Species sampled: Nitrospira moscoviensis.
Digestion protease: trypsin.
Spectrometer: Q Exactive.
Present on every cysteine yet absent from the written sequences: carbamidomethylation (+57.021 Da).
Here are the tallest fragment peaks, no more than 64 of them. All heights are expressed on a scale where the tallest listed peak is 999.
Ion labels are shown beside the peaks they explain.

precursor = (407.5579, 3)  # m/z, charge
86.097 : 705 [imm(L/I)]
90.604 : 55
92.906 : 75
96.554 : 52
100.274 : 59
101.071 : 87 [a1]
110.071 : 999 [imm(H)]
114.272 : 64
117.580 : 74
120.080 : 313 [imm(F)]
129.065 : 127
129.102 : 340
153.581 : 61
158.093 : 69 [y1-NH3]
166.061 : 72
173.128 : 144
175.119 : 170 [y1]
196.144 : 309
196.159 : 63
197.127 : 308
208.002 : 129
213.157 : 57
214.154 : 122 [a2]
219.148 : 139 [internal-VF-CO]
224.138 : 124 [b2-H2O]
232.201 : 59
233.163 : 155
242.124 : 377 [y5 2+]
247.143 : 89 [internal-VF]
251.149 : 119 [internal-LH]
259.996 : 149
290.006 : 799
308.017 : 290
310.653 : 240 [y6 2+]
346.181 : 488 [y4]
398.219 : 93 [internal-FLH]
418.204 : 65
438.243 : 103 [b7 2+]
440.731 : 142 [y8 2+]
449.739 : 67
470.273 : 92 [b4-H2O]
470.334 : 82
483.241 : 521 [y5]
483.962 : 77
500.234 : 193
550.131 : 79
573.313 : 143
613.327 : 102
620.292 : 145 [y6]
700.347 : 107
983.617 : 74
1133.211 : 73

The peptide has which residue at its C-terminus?
The residue is arginine (R).

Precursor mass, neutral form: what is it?
Computed: 1219.652 Da. Method: (m/z − 1.00728) × 3.

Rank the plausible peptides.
{"QIVFLHHGGGR": 0.99}

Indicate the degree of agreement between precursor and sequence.
The deviation from the calculated m/z of 407.5598 is -4.5 ppm.

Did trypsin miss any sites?
It has none.